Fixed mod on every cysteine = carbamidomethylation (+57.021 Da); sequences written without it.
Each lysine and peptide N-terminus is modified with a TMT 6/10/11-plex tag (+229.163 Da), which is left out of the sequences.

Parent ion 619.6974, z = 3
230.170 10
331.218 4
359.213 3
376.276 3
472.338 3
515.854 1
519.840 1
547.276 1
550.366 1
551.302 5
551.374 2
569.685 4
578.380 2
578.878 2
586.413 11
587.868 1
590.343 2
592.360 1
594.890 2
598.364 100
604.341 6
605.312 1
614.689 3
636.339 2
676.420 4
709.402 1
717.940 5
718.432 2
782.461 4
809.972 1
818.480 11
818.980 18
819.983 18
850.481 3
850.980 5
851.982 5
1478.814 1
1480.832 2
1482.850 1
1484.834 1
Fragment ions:
mz,ion
230.170,cleaved tag
331.218,a1
359.213,b1
376.276,y1
472.338,y4^2
515.854,y5^2
551.374,y6^2
586.413,y3
594.890,y7^2
598.364,precursor-CH4SO^3
605.312,b3-CH4SO
636.339,b7^2
676.420,y8^2
Best match: EM(ox)YSASKPLK
Confidence: probable
Formula: C75[13C]12H144N15[15N]3O23S | Theoretical neutral mass: 1856.0686 Da | Precursor error: +0.9 ppm | Matched intensity: 57% | Cleavages seen: 8 of 9 | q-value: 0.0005 | Protein's organism: Felis catus | Observed mass: 1856.070 Da

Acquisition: Sample: Felis catus. The study profiles metabolic reprogramming in the kidneys of domestic cats with spontaneous chronic kidney disease, comparing healthy controls, early-stage (IRIS 1/2) and late-stage (IRIS 3/4) CKD. Renal cortex and medulla proteomes were measured with TMT 6-plex multiplexing, with pooled reference channels in every set, alongside serum metabolomics and tissue RNA-seq. Sample conditions: material: kidney medulla. Digested with trypsin. MS used: Orbitrap Fusion Lumos.